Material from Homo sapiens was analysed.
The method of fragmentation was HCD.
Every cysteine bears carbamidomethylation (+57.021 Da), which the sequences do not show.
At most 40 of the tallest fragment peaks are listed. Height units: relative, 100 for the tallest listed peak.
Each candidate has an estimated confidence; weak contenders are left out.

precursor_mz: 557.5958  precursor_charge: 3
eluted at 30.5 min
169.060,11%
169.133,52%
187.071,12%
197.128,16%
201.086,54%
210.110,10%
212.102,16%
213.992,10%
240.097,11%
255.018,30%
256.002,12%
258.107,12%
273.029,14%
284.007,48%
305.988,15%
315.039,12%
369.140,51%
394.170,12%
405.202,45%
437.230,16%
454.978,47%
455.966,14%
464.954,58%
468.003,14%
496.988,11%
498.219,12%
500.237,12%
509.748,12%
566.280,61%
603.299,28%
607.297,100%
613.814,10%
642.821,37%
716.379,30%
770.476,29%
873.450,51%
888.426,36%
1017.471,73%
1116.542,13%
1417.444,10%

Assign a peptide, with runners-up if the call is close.
1. EGAEAPVEGDIHYQR (confidence 99%)

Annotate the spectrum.
169.060,b2-H2O
187.071,b2
240.097,b3-H2O
258.107,b3
369.140,b4-H2O
498.219,internal PVEGD
500.237,y8-H2O++
603.299,y4
607.297,y10++
642.821,y11++
716.379,y5
888.426,y7
1017.471,y8
1116.542,y9

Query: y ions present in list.
y4, y5, y7, y8, y9, y10 and y11.

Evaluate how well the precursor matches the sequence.
The calculated m/z equals 557.5971; accordingly, the error equals -2.4 ppm.

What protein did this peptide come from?
Vesicular inhibitory amino acid transporter (SLC32A1, Q9H598), residues 73 to 87.

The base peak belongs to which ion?
m/z 607.297: y10++, the last 10 residues (PVEGDIHYQR), charge 2+.